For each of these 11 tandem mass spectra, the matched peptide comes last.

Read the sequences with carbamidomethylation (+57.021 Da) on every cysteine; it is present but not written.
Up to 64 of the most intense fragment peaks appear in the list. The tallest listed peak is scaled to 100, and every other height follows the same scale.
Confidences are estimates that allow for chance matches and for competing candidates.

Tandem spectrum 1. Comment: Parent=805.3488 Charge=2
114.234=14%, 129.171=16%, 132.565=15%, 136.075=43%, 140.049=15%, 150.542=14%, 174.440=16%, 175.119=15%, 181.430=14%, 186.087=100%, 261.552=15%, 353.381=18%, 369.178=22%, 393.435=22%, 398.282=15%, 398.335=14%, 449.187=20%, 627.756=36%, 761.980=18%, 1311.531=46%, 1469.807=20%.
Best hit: GQLGPDDQTACEYR
Conf.: high, 90%
Explained peaks:
114.234=14% ?, 129.171=16% ?, 132.565=15% ?, 136.075=43% Imm-Y, 140.049=15% ?, 150.542=14% ?, 174.440=16% ?, 175.119=15% y1, 181.430=14% ?, 186.087=100% b2, 261.552=15% ?, 353.381=18% ?, 369.178=22% ?, 393.435=22% ?, 398.282=15% ?, 398.335=14% ?, 449.187=20% ?, 627.756=36% y10(2+), 761.980=18% ?, 1311.531=46% y11, 1469.807=20% ?.

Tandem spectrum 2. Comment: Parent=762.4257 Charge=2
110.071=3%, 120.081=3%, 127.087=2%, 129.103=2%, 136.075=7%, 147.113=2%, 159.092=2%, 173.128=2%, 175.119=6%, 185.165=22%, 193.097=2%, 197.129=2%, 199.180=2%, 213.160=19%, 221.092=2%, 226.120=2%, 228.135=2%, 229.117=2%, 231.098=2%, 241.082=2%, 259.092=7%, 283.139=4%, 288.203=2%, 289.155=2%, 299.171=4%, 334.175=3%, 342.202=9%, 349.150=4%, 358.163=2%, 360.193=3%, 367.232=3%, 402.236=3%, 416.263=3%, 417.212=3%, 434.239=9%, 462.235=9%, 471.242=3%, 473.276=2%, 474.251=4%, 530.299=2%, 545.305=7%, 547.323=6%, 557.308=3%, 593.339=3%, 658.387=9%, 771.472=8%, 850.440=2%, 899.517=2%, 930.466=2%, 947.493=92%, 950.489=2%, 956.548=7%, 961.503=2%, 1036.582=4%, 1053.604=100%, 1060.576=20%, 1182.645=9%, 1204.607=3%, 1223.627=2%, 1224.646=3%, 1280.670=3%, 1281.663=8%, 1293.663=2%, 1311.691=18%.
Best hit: LVEEPGQLLEQLR
Conf.: very high, 99%
Explained peaks:
110.071=3% ?, 120.081=3% ?, 127.087=2% ?, 129.103=2% ?, 136.075=7% ?, 147.113=2% ?, 159.092=2% ?, 173.128=2% ?, 175.119=6% y1, 185.165=22% a2, 193.097=2% ?, 197.129=2% ?, 199.180=2% ?, 213.160=19% b2, 221.092=2% ?, 226.120=2% ?, 228.135=2% ?, 229.117=2% internal-VE, 231.098=2% internal-EE-28, 241.082=2% internal-EE-18, 259.092=7% internal-EE, 283.139=4% internal-PGQ, 288.203=2% y2, 289.155=2% ?, 299.171=4% internal-GQL, 334.175=3% ?, 342.202=9% b3, 349.150=4% ?, 358.163=2% internal-VEE, 360.193=3% ?, 367.232=3% ?, 402.236=3% ?, 416.263=3% y3, 417.212=3% ?, 434.239=9% ?, 462.235=9% ?, 471.242=3% b4, 473.276=2% ?, 474.251=4% ?, 530.299=2% ?, 545.305=7% y4, 547.323=6% ?, 557.308=3% ?, 593.339=3% ?, 658.387=9% y5, 771.472=8% y6, 850.440=2% ?, 899.517=2% ?, 930.466=2% ?, 947.493=92% ?, 950.489=2% ?, 956.548=7% y8, 961.503=2% ?, 1036.582=4% y9-17, 1053.604=100% y9, 1060.576=20% ?, 1182.645=9% y10, 1204.607=3% ?, 1223.627=2% ?, 1224.646=3% ?, 1280.670=3% ?, 1281.663=8% ?, 1293.663=2% ?, 1311.691=18% y11.

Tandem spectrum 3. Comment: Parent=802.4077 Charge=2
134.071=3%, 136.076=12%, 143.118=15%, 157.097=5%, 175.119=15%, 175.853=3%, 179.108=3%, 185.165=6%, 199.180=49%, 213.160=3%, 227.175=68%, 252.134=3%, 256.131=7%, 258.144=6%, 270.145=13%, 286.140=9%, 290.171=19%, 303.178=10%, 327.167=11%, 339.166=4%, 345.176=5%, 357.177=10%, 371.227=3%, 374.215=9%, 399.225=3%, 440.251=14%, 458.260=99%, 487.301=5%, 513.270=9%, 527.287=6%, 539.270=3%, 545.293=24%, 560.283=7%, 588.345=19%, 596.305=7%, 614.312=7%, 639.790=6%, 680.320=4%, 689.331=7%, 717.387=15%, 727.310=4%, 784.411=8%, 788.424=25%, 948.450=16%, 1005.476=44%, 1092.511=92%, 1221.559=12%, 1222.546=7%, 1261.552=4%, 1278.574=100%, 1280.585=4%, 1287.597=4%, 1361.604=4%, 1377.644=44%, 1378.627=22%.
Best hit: ILVGESGCAETLAQR
Conf.: very high, 99%
Explained peaks:
134.071=3% ?, 136.076=12% ?, 143.118=15% ?, 157.097=5% internal-VG, 175.119=15% y1, 175.853=3% ?, 179.108=3% ?, 185.165=6% internal-LV-28, 199.180=49% a2, 213.160=3% internal-LV, 227.175=68% b2, 252.134=3% ?, 256.131=7% ?, 258.144=6% ?, 270.145=13% ?, 286.140=9% internal-VGE, 290.171=19% ?, 303.178=10% y2, 327.167=11% ?, 339.166=4% ?, 345.176=5% ?, 357.177=10% ?, 371.227=3% ?, 374.215=9% y3, 399.225=3% internal-LVGE, 440.251=14% ?, 458.260=99% ?, 487.301=5% y4, 513.270=9% ?, 527.287=6% ?, 539.270=3% ?, 545.293=24% ?, 560.283=7% ?, 588.345=19% y5, 596.305=7% ?, 614.312=7% ?, 639.790=6% y12(2+), 680.320=4% y13-18(2+), 689.331=7% y13(2+), 717.387=15% y6, 727.310=4% ?, 784.411=8% ?, 788.424=25% y7, 948.450=16% y8, 1005.476=44% y9, 1092.511=92% y10, 1221.559=12% y11, 1222.546=7% ?, 1261.552=4% y12-17, 1278.574=100% y12, 1280.585=4% ?, 1287.597=4% ?, 1361.604=4% ?, 1377.644=44% y13, 1378.627=22% ?.

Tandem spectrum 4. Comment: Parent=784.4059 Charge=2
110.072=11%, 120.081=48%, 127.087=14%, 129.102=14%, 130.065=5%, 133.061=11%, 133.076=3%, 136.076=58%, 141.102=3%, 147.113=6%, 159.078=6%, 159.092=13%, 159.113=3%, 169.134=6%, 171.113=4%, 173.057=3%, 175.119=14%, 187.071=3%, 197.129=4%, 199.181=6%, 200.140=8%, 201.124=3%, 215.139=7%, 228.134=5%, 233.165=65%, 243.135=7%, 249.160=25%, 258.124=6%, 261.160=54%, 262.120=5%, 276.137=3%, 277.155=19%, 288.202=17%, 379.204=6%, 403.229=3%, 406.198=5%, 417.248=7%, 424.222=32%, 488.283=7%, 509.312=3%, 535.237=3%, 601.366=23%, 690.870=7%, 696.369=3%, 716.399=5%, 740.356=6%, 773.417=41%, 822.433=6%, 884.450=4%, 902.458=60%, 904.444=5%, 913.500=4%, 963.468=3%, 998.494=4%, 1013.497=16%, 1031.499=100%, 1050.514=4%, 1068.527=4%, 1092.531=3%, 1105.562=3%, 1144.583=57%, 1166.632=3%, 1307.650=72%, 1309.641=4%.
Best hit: FIYLEEGDIAEIR
Conf.: very high, 99%
Explained peaks:
110.072=11% ?, 120.081=48% Imm-F, 127.087=14% ?, 129.102=14% ?, 130.065=5% ?, 133.061=11% ?, 133.076=3% ?, 136.076=58% Imm-Y, 141.102=3% ?, 147.113=6% ?, 159.078=6% internal-EG-28, 159.092=13% ?, 159.113=3% ?, 169.134=6% ?, 171.113=4% ?, 173.057=3% internal-GD, 175.119=14% y1, 187.071=3% internal-EG, 197.129=4% ?, 199.181=6% ?, 200.140=8% ?, 201.124=3% ?, 215.139=7% internal-LE-28, 228.134=5% ?, 233.165=65% a2, 243.135=7% internal-LE, 249.160=25% internal-IY-28, 258.124=6% ?, 261.160=54% b2, 262.120=5% ?, 276.137=3% ?, 277.155=19% internal-IY, 288.202=17% y2, 379.204=6% ?, 403.229=3% ?, 406.198=5% internal-YLE, 417.248=7% y3, 424.222=32% b3, 488.283=7% y4, 509.312=3% ?, 535.237=3% internal-YLEE, 601.366=23% y5, 690.870=7% ?, 696.369=3% ?, 716.399=5% y6, 740.356=6% ?, 773.417=41% y7, 822.433=6% ?, 884.450=4% y8-18, 902.458=60% y8, 904.444=5% ?, 913.500=4% ?, 963.468=3% ?, 998.494=4% ?, 1013.497=16% y9-18, 1031.499=100% y9, 1050.514=4% ?, 1068.527=4% ?, 1092.531=3% ?, 1105.562=3% ?, 1144.583=57% y10, 1166.632=3% ?, 1307.650=72% y11, 1309.641=4% ?.

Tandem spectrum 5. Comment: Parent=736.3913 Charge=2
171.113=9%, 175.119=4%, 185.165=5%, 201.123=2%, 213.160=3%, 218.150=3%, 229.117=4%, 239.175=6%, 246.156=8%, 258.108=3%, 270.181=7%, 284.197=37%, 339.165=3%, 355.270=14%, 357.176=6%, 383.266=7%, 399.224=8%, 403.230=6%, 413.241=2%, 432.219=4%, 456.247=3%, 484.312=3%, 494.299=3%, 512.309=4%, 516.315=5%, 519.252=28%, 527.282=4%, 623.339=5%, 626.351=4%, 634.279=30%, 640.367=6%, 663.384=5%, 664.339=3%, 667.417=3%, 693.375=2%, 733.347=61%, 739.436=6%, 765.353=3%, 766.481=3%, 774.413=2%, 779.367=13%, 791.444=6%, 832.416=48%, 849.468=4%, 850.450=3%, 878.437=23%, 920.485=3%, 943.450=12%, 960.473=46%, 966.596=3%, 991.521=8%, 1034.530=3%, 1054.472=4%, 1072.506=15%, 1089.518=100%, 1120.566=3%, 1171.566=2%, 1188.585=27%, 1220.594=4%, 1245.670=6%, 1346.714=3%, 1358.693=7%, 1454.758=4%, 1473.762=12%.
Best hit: IGLVEQVVDSGEAR
Conf.: very high, 99%
Explained peaks:
171.113=9% b2, 175.119=4% y1, 185.165=5% internal-LV-28, 201.123=2% internal-VE-28, 213.160=3% internal-LV, 218.150=3% ?, 229.117=4% internal-VE, 239.175=6% ?, 246.156=8% y2, 258.108=3% internal-EQ, 270.181=7% internal-GLV, 284.197=37% b3, 339.165=3% internal-VEQ-18, 355.270=14% a4, 357.176=6% internal-VEQ, 383.266=7% b4, 399.224=8% internal-GLVE, 403.230=6% ?, 413.241=2% ?, 432.219=4% y4, 456.247=3% internal-VEQV, 484.312=3% a5, 494.299=3% b5-18, 512.309=4% b5, 516.315=5% ?, 519.252=28% y5, 527.282=4% ?, 623.339=5% b6-17, 626.351=4% ?, 634.279=30% y6, 640.367=6% b6, 663.384=5% ?, 664.339=3% ?, 667.417=3% ?, 693.375=2% ?, 733.347=61% y7, 739.436=6% b7, 765.353=3% ?, 766.481=3% ?, 774.413=2% ?, 779.367=13% ?, 791.444=6% ?, 832.416=48% y8, 849.468=4% ?, 850.450=3% ?, 878.437=23% ?, 920.485=3% ?, 943.450=12% y9-17, 960.473=46% y9, 966.596=3% ?, 991.521=8% ?, 1034.530=3% ?, 1054.472=4% ?, 1072.506=15% ?, 1089.518=100% y10, 1120.566=3% ?, 1171.566=2% y11-17, 1188.585=27% y11, 1220.594=4% ?, 1245.670=6% ?, 1346.714=3% ?, 1358.693=7% y13, 1454.758=4% ?, 1473.762=12% ?.

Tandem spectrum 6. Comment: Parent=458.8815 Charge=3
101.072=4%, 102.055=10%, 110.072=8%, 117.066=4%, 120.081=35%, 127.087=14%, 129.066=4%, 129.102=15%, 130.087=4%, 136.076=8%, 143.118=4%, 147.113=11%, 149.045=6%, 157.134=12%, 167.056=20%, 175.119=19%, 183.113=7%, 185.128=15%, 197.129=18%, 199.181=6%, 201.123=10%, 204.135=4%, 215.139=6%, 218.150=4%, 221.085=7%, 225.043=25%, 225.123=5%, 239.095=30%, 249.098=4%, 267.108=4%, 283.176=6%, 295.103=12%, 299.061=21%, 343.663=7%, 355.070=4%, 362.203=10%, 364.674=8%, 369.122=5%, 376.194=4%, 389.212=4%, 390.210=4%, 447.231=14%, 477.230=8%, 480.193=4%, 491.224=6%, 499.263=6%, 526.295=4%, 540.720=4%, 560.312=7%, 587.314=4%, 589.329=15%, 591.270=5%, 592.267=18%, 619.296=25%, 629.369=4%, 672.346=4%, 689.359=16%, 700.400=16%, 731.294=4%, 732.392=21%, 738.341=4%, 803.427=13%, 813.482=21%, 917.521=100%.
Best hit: ELEHQFNDSGAK
Conf.: very high, 99%
Explained peaks:
101.072=4% Imm-Q, 102.055=10% a1, 110.072=8% Imm-H, 117.066=4% ?, 120.081=35% Imm-F, 127.087=14% ?, 129.066=4% ?, 129.102=15% y1-18, 130.087=4% y1-17, 136.076=8% ?, 143.118=4% ?, 147.113=11% y1, 149.045=6% ?, 157.134=12% ?, 167.056=20% ?, 175.119=19% ?, 183.113=7% ?, 185.128=15% ?, 197.129=18% ?, 199.181=6% ?, 201.123=10% y2-17, 204.135=4% ?, 215.139=6% a2, 218.150=4% y2, 221.085=7% ?, 225.043=25% ?, 225.123=5% b2-18, 239.095=30% ?, 249.098=4% ?, 267.108=4% ?, 283.176=6% ?, 295.103=12% ?, 299.061=21% ?, 343.663=7% ?, 355.070=4% ?, 362.203=10% y4, 364.674=8% ?, 369.122=5% ?, 376.194=4% ?, 389.212=4% ?, 390.210=4% ?, 447.231=14% ?, 477.230=8% y5, 480.193=4% ?, 491.224=6% b4-18, 499.263=6% ?, 526.295=4% ?, 540.720=4% ?, 560.312=7% ?, 587.314=4% ?, 589.329=15% ?, 591.270=5% y6, 592.267=18% ?, 619.296=25% ?, 629.369=4% ?, 672.346=4% ?, 689.359=16% ?, 700.400=16% ?, 731.294=4% ?, 732.392=21% ?, 738.341=4% y7, 803.427=13% ?, 813.482=21% ?, 917.521=100% ?.

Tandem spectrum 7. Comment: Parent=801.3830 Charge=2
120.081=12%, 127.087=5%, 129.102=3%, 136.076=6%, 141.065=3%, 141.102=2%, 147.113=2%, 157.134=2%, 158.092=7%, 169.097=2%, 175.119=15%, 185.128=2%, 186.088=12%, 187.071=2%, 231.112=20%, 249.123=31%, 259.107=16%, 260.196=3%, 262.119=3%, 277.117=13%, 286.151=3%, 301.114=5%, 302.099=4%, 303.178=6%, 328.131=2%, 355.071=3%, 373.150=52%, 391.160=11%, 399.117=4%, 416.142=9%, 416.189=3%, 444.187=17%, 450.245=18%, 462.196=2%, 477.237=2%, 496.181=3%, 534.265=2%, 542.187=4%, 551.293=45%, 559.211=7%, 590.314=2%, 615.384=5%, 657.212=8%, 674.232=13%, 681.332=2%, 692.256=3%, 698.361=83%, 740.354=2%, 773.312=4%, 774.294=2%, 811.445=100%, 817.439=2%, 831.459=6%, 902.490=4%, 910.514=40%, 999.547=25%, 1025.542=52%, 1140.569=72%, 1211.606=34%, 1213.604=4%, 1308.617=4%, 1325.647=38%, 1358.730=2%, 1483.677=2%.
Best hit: EFNADDVLFTFQR
Conf.: very high, 99%
Explained peaks:
120.081=12% Imm-F, 127.087=5% ?, 129.102=3% ?, 136.076=6% ?, 141.065=3% ?, 141.102=2% ?, 147.113=2% ?, 157.134=2% ?, 158.092=7% y1-17, 169.097=2% ?, 175.119=15% y1, 185.128=2% ?, 186.088=12% internal-NA, 187.071=2% internal-AD, 231.112=20% ?, 249.123=31% a2, 259.107=16% b2-18, 260.196=3% ?, 262.119=3% internal-FN, 277.117=13% b2, 286.151=3% y2-17, 301.114=5% internal-NAD, 302.099=4% internal-ADD, 303.178=6% y2, 328.131=2% ?, 355.071=3% ?, 373.150=52% b3-18, 391.160=11% b3, 399.117=4% ?, 416.142=9% internal-NADD, 416.189=3% ?, 444.187=17% b4-18, 450.245=18% y3, 462.196=2% b4, 477.237=2% ?, 496.181=3% ?, 534.265=2% y4-17, 542.187=4% ?, 551.293=45% y4, 559.211=7% b5-18, 590.314=2% ?, 615.384=5% ?, 657.212=8% ?, 674.232=13% ?, 681.332=2% y5-17, 692.256=3% b6, 698.361=83% y5, 740.354=2% ?, 773.312=4% b7-18, 774.294=2% b7-17, 811.445=100% y6, 817.439=2% ?, 831.459=6% ?, 902.490=4% ?, 910.514=40% y7, 999.547=25% ?, 1025.542=52% y8, 1140.569=72% y9, 1211.606=34% y10, 1213.604=4% ?, 1308.617=4% y11-17, 1325.647=38% y11, 1358.730=2% ?, 1483.677=2% ?.

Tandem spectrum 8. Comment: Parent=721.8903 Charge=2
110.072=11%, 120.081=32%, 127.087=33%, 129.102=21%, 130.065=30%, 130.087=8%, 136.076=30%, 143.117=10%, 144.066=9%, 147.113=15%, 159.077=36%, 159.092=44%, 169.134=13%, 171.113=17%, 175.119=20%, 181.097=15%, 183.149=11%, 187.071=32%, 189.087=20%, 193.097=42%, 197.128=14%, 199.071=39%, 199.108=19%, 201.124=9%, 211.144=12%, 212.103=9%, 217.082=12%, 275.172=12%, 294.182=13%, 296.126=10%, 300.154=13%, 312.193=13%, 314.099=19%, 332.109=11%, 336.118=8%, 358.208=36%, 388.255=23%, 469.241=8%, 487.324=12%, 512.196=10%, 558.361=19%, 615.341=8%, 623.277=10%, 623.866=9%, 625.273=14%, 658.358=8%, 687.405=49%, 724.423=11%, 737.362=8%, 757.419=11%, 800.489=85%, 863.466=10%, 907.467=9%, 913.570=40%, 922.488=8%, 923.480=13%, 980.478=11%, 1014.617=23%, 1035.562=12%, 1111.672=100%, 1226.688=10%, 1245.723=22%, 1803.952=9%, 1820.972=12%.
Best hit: DTDPTILEAVLQK
Conf.: very high, 99%
Explained peaks:
110.072=11% ?, 120.081=32% ?, 127.087=33% ?, 129.102=21% y1-18, 130.065=30% ?, 130.087=8% y1-17, 136.076=30% ?, 143.117=10% internal-AV-28, 144.066=9% ?, 147.113=15% y1, 159.077=36% ?, 159.092=44% ?, 169.134=13% ?, 171.113=17% internal-AV, 175.119=20% ?, 181.097=15% internal-PT-18, 183.149=11% ?, 187.071=32% ?, 189.087=20% a2, 193.097=42% ?, 197.128=14% ?, 199.071=39% b2-18, 199.108=19% internal-PT, 201.124=9% ?, 211.144=12% ?, 212.103=9% ?, 217.082=12% b2, 275.172=12% y2, 294.182=13% internal-PTI-18, 296.126=10% ?, 300.154=13% internal-EAV, 312.193=13% internal-PTI, 314.099=19% b3-18, 332.109=11% b3, 336.118=8% ?, 358.208=36% ?, 388.255=23% y3, 469.241=8% ?, 487.324=12% y4, 512.196=10% b5-18, 558.361=19% y5, 615.341=8% ?, 623.277=10% ?, 623.866=9% ?, 625.273=14% ?, 658.358=8% ?, 687.405=49% y6, 724.423=11% ?, 737.362=8% ?, 757.419=11% ?, 800.489=85% y7, 863.466=10% ?, 907.467=9% ?, 913.570=40% y8, 922.488=8% ?, 923.480=13% ?, 980.478=11% ?, 1014.617=23% y9, 1035.562=12% ?, 1111.672=100% y10, 1226.688=10% ?, 1245.723=22% ?, 1803.952=9% ?, 1820.972=12% ?.

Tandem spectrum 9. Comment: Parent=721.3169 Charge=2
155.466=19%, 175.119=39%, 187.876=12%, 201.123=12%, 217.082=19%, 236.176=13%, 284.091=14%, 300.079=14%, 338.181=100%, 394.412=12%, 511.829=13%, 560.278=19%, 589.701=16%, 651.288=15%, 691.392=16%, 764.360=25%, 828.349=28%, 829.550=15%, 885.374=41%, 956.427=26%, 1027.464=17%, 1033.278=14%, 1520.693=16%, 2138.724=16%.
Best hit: EGDLAAGM[Oxidation]DEYVR
Conf.: high, 90%
Explained peaks:
155.466=19% ?, 175.119=39% y1, 187.876=12% ?, 201.123=12% ?, 217.082=19% ?, 236.176=13% ?, 284.091=14% b3-18, 300.079=14% ?, 338.181=100% ?, 394.412=12% ?, 511.829=13% ?, 560.278=19% ?, 589.701=16% ?, 651.288=15% ?, 691.392=16% ?, 764.360=25% y6-64, 828.349=28% y6, 829.550=15% ?, 885.374=41% y7, 956.427=26% y8, 1027.464=17% y9, 1033.278=14% ?, 1520.693=16% ?, 2138.724=16% ?.

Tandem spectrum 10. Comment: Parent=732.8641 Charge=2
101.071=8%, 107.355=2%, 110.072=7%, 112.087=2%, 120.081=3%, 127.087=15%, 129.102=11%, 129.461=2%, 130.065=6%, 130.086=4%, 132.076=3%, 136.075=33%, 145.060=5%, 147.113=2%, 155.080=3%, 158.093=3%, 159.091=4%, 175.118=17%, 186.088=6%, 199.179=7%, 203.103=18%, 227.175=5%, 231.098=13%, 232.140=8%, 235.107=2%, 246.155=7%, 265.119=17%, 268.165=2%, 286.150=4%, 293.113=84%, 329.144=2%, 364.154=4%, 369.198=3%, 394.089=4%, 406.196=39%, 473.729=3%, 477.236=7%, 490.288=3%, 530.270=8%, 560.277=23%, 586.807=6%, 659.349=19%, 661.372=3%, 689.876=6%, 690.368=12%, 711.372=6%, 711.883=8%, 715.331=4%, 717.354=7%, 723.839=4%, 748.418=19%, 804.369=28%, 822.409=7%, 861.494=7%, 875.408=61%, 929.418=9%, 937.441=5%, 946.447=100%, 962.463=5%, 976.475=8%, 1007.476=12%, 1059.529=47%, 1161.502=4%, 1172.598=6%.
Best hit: YEIIAASNSFHGR
Conf.: very high, 99%
Explained peaks:
101.071=8% ?, 107.355=2% ?, 110.072=7% Imm-H, 112.087=2% Imm-R-17, 120.081=3% Imm-F, 127.087=15% ?, 129.102=11% ?, 129.461=2% ?, 130.065=6% ?, 130.086=4% ?, 132.076=3% ?, 136.075=33% Imm-Y, 145.060=5% ?, 147.113=2% ?, 155.080=3% ?, 158.093=3% y1-17, 159.091=4% ?, 175.118=17% y1, 186.088=6% ?, 199.179=7% internal-II-28, 203.103=18% ?, 227.175=5% internal-II, 231.098=13% ?, 232.140=8% y2, 235.107=2% internal-SF, 246.155=7% ?, 265.119=17% a2, 268.165=2% ?, 286.150=4% ?, 293.113=84% b2, 329.144=2% ?, 364.154=4% ?, 369.198=3% y3, 394.089=4% ?, 406.196=39% b3, 473.729=3% y9(2+), 477.236=7% ?, 490.288=3% ?, 530.270=8% y10(2+), 560.277=23% ?, 586.807=6% y11(2+), 659.349=19% ?, 661.372=3% ?, 689.876=6% ?, 690.368=12% ?, 711.372=6% ?, 711.883=8% ?, 715.331=4% ?, 717.354=7% ?, 723.839=4% ?, 748.418=19% ?, 804.369=28% y7, 822.409=7% ?, 861.494=7% ?, 875.408=61% y8, 929.418=9% y9-17, 937.441=5% ?, 946.447=100% y9, 962.463=5% ?, 976.475=8% ?, 1007.476=12% ?, 1059.529=47% y10, 1161.502=4% ?, 1172.598=6% ?.

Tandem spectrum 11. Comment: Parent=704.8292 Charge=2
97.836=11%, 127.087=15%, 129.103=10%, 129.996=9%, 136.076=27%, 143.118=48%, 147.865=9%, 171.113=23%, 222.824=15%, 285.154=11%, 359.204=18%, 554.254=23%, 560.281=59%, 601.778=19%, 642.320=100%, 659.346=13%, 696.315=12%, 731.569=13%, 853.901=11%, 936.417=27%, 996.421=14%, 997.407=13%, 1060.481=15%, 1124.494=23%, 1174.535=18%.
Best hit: AVNSTFM[Oxidation]PGEPSR
Conf.: high, 90%
Explained peaks:
97.836=11% ?, 127.087=15% ?, 129.103=10% ?, 129.996=9% ?, 136.076=27% ?, 143.118=48% a2, 147.865=9% ?, 171.113=23% b2, 222.824=15% ?, 285.154=11% b3, 359.204=18% y3, 554.254=23% ?, 560.281=59% ?, 601.778=19% ?, 642.320=100% y6, 659.346=13% ?, 696.315=12% prec-17(2+), 731.569=13% ?, 853.901=11% ?, 936.417=27% y8, 996.421=14% ?, 997.407=13% ?, 1060.481=15% ?, 1124.494=23% y10, 1174.535=18% ?.

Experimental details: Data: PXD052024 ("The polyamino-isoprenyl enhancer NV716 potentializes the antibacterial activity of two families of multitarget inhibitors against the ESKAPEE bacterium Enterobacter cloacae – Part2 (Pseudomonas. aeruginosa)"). Species sampled: Pseudomonas aeruginosa BWHPSA046. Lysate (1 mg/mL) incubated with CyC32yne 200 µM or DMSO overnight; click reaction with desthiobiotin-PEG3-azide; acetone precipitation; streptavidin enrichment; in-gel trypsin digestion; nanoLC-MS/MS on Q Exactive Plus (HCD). Proteolysis: trypsin. Measurements were performed with Q Exactive Plus as the instrument. The software merged each recognised isotope cluster into one peak at charge 1.